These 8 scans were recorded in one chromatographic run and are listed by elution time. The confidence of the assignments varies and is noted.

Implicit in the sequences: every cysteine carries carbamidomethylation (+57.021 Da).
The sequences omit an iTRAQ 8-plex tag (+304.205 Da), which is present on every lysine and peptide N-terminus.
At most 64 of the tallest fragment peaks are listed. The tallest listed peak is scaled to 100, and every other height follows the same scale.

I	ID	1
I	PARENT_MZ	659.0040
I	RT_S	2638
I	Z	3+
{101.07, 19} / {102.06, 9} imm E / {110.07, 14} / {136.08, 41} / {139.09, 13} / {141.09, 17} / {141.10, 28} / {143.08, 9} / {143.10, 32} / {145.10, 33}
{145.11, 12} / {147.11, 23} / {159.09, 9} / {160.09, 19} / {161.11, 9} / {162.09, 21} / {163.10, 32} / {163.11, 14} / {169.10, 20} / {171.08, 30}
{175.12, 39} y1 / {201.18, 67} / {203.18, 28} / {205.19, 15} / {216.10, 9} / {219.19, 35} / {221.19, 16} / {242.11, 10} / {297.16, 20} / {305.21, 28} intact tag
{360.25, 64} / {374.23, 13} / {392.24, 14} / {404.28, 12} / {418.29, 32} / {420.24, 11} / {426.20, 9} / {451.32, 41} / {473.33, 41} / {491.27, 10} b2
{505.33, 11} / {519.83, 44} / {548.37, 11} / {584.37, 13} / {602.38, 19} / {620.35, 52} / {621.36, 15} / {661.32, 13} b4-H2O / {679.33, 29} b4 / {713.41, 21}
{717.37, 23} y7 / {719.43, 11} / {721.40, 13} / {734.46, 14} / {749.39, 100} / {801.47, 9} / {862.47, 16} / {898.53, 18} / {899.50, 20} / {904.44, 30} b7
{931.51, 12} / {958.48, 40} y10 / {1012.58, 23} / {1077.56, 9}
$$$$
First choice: GEMGPAGIP(ox)GAP(ox)GLMGAR
Confidence: 0.30
Runners-up: GEMGPAGIP(ox)GAPGLM(ox)GAR, probability 0.10

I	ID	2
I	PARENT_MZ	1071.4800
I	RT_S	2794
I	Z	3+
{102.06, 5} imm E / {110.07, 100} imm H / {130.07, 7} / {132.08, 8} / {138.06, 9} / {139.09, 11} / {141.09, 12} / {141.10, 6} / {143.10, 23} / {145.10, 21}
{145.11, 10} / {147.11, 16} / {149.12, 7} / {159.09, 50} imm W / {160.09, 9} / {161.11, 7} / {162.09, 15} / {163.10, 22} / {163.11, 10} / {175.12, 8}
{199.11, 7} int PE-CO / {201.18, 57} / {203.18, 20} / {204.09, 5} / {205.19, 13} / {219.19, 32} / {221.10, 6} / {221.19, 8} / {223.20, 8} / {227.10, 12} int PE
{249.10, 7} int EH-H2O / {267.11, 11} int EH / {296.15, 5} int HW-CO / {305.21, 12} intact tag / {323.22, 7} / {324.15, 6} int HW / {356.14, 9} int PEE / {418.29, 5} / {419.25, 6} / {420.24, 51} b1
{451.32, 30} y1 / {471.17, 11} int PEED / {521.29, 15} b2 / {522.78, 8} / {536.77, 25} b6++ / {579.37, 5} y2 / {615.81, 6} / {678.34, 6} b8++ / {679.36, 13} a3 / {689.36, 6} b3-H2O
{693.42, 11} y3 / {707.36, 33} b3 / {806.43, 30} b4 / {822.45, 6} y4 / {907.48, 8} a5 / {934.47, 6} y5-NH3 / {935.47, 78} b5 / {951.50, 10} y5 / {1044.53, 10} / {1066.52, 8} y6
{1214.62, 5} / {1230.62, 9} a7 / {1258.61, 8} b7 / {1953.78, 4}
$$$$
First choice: DTWVEHWPEEDECQDEENQK with an M+1 precursor
Confidence: 0.95
Elemental formula: C123[13C]14H199N35[15N]2O50S
Share of listed intensity explained: 60%
Residues whose order the peaks leave open: E9-Q14

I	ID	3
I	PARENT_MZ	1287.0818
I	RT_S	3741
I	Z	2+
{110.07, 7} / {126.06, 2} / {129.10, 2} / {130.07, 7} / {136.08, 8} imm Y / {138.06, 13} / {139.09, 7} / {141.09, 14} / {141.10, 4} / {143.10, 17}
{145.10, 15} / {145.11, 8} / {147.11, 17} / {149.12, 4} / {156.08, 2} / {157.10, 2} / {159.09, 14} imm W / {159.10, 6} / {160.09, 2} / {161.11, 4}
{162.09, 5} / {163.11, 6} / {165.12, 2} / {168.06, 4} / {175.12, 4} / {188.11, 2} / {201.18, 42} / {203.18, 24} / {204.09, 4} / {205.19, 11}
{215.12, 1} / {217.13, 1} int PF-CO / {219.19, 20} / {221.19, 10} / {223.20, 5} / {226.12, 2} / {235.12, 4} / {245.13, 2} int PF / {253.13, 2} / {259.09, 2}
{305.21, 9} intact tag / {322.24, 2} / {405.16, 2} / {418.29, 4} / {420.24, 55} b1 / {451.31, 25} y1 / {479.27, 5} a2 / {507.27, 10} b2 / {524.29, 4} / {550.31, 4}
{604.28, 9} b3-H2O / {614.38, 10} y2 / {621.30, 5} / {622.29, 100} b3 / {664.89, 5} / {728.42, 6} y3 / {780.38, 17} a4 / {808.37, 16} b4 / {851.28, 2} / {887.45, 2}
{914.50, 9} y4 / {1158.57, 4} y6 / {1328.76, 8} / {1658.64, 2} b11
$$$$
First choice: DSDWPFCSDEDWNYK with an M+1 precursor
Confidence: 0.99
Elemental formula: C101[13C]14H158N26[15N]2O37S
Share of listed intensity explained: 48%
Residues whose order the peaks leave open: P5-D9, E10-D11

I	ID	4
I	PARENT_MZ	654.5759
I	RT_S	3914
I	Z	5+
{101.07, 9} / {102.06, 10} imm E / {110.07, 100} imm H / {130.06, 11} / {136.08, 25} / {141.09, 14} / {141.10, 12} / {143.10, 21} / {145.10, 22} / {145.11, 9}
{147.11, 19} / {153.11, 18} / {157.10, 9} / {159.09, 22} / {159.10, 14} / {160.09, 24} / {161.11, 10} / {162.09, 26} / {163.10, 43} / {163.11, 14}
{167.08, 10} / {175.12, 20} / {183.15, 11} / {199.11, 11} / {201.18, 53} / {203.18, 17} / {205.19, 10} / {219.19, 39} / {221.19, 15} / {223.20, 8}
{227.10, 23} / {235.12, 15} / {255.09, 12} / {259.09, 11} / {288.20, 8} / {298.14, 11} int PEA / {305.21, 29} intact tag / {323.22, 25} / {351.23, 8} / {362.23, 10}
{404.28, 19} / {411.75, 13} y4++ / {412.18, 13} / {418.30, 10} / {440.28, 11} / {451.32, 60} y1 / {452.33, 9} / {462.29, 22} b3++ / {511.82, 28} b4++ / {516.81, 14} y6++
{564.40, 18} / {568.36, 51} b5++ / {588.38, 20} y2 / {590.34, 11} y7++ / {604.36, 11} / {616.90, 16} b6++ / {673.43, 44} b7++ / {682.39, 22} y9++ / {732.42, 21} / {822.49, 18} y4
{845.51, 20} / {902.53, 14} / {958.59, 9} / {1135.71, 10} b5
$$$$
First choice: KGEVLPLPEAN(deam)FPSFPLPHHK with an M+1 precursor
Confidence: 0.75
Runners-up: KGEVLPLPEANFPSFPLPHHK with an M+2 precursor, probability 0.15

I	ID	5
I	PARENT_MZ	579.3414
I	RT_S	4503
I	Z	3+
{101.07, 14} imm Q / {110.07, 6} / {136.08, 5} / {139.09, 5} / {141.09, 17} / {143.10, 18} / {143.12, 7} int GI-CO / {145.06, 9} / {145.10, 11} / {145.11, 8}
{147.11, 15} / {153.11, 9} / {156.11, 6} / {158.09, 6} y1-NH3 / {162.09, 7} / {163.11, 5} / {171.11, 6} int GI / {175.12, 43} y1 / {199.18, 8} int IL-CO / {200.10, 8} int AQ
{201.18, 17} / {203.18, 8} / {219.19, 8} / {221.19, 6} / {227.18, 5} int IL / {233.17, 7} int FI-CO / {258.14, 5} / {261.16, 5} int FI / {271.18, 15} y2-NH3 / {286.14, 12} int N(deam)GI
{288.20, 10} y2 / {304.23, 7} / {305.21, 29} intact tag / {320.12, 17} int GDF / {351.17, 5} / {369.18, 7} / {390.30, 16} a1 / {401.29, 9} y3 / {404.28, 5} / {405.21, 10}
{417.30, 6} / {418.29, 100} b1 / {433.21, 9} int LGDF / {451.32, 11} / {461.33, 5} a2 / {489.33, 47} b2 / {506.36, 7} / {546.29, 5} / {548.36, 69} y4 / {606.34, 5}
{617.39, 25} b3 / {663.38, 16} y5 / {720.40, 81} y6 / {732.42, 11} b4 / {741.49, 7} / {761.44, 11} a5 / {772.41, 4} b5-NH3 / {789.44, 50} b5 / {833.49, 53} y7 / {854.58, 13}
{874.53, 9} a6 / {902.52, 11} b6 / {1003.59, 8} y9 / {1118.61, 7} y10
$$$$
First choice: IAQN(deam)GILGDFIIR with an M+1 precursor
Confidence: 0.90
Elemental formula: C72[13C]7H131N20[15N]O22
Share of listed intensity explained: 75%
Residues whose order the peaks leave open: none

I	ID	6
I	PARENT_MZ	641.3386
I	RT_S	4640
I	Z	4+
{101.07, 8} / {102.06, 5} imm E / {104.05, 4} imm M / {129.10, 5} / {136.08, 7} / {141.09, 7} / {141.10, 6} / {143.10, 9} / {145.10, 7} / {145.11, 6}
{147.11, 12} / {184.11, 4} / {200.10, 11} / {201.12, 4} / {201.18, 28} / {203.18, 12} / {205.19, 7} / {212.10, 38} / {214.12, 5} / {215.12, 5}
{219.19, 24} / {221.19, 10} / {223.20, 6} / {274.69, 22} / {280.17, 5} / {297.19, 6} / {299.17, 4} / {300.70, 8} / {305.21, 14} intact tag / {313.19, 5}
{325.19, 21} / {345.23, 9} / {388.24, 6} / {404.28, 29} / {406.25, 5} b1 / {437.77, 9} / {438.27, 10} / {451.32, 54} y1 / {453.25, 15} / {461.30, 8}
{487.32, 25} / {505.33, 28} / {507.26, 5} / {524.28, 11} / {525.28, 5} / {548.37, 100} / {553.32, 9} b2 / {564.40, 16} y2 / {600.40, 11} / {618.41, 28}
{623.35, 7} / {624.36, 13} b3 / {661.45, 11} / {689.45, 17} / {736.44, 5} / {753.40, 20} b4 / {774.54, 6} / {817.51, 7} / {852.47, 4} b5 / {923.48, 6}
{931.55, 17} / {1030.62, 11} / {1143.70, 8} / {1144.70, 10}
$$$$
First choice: TFAEVTDLDNEVNNMLK with an M+1 precursor
Confidence: 0.80

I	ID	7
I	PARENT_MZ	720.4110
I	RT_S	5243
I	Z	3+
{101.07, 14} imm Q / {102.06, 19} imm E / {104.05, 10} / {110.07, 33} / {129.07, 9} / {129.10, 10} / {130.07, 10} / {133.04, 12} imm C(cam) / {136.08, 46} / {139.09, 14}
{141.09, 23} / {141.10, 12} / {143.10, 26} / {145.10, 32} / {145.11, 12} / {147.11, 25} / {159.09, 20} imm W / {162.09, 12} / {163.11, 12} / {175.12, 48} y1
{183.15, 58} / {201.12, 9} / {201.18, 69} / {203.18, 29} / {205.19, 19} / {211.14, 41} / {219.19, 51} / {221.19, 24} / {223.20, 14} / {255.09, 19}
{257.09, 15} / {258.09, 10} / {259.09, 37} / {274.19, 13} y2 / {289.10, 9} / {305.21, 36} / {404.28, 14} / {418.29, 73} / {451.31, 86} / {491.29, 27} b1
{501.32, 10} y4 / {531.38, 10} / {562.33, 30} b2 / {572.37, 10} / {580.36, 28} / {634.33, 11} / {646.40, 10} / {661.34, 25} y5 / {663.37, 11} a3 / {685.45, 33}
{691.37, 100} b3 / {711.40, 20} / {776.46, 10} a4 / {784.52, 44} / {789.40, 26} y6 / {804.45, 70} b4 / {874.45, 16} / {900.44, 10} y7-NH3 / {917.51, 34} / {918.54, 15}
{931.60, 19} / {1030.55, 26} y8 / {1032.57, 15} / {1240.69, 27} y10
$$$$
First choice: WAELLPLLQQCQVVR with an M+2 precursor
Confidence: 0.99
Elemental formula: C91[13C]7H161N26[15N]O25S
Share of listed intensity explained: 30%
Residues whose order the peaks leave open: P6-L7, L8-Q9, Q12-V13

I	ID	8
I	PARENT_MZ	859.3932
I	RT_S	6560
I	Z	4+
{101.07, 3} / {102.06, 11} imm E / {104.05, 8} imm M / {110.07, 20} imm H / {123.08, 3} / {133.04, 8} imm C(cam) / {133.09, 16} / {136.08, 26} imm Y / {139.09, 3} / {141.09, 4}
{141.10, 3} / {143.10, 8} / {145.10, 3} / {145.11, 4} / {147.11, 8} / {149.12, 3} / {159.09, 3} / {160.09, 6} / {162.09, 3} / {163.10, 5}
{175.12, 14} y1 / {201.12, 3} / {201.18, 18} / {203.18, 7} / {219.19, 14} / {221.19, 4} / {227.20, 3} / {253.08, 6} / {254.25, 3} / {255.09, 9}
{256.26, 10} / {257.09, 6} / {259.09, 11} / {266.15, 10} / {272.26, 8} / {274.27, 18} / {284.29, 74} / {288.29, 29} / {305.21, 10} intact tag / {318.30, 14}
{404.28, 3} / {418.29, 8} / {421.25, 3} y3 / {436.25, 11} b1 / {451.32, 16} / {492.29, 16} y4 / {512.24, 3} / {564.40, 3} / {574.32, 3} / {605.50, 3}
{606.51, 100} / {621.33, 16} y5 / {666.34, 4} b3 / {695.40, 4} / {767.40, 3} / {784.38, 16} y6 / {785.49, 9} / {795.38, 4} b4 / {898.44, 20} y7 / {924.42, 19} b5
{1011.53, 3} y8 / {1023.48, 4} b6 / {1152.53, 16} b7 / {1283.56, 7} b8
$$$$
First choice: MTEEEVEMLVAGHEDSNGCINYEAFVR with an M+1 precursor
Confidence: 0.50
Runners-up: MTEEEVEMLVAGHEDSN(deam)GCINYEAFVR, probability 0.45

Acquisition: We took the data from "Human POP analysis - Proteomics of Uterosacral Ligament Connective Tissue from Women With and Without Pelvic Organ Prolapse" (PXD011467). Species of origin: Homo sapiens. Experimental condition: material: uterosacral ligament connective tissue. The digest was prepared with trypsin. The mass spectrometer used for acquisition was Q Exactive.